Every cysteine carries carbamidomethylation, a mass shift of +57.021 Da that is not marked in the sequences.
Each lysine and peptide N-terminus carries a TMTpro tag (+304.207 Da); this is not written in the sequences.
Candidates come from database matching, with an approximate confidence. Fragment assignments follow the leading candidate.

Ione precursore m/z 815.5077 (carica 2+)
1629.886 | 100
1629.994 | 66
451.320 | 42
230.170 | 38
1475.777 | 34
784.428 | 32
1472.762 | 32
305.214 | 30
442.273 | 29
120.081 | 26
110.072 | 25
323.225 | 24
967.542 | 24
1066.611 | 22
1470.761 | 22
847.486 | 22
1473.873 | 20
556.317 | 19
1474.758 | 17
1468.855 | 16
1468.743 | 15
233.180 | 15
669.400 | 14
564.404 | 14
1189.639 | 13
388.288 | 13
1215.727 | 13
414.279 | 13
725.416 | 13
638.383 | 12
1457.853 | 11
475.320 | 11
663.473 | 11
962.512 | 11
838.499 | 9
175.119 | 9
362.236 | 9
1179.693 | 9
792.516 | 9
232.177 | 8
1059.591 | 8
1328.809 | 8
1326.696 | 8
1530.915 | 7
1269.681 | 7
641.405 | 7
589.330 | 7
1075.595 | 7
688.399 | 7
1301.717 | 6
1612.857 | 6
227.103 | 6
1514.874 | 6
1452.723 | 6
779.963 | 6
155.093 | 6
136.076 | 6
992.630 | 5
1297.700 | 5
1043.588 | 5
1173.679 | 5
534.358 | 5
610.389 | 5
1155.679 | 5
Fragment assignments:
* 451.320 = y(1)
* 564.404 = y(2)
* 663.473 = y(3)
* 792.516 = y(4)
* 992.630 = y(6)
* 362.236 = b(1)
* 475.320 = b(2)
* 638.383 = b(3)
* 725.416 = b(4)
* 838.499 = b(5)
* 967.542 = b(6)
* 1066.611 = b(7)
* 1179.693 = b(8)
* 610.389 = a(3)
* 136.076 = imm Y
* 305.214 = cleaved tag
Suggested sequence: GLYSIEVIK, probability 99%
Modified residues: only the fixed ones | Molecular formula: C64[13C]14H130N12[15N]4O20 | Calculated mass: 1628.9998 Da | Intensity explained: 23% | Bonds covered: 8 of 8 | Protein match: Nucleolar protein 11 (NOL11, A0A9F2QYC6) | Protein positions: 704-712 | Taxon: Python bivittatus | Measured neutral mass: 1629.001 Da

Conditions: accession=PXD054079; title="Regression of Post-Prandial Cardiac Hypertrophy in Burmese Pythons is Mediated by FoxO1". The sample derives from Python bivittatus. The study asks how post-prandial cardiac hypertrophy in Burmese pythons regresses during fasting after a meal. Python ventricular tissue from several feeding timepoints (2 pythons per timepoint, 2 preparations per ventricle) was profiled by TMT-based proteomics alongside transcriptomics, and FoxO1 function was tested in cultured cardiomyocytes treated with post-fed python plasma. The sample: material: heart ventricle tissue; mixed: pooled feeding timepoints (TMT multiplex). Enzyme: trypsin. Acquisition was done on Q Exactive HF-X. Multiply charged fragments may be listed at their singly charged m/z, since the data were charge-deconvoluted.